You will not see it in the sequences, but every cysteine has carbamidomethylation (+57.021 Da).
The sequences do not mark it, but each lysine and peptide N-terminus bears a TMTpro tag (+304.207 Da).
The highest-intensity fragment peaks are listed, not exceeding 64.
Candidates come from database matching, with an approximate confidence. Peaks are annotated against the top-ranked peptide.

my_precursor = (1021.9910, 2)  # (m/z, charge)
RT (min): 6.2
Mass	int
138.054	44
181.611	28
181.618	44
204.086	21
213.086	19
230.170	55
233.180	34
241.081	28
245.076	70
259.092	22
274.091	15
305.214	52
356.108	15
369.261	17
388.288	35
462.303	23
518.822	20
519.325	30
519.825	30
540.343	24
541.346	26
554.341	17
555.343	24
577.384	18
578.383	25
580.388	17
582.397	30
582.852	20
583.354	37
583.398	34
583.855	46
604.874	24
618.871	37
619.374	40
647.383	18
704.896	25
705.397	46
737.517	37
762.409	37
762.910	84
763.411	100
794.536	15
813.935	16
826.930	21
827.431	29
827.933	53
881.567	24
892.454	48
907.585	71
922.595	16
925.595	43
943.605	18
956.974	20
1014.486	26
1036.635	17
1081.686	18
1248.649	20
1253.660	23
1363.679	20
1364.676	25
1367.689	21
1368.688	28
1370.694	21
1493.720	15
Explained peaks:
737.517	b1
794.536	b2
922.595	b3
1036.635	b5
582.852	b7^2
245.076	y2-H2O
305.214	whole tag
Potential peptides:
- KGQGGAGAGDDEEED - 0.90
Elemental formula: C70[13C]14H133N19[15N]4O35 | Monoisotopic mass: 2041.9686 Da | Intensity explained: 12% | Cleavages seen: 5 of 14 | From protein: Small ribosomal subunit protein uS4 (RPS9, P46781) | Location: 180-194 | Neutral mass: 2041.967 Da | Order taken from the database: A6-G7, A8-D15

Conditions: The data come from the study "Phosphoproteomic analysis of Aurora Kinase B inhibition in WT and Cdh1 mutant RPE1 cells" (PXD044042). Derived from Homo sapiens. Sample details: strain: RPE1; material: cells; tmt mix: wild type and Cdh1 mutant, barasertib and untreated. Proteins were digested with trypsin. Acquisition details: instrument Orbitrap Eclipse, fragmentation HCD.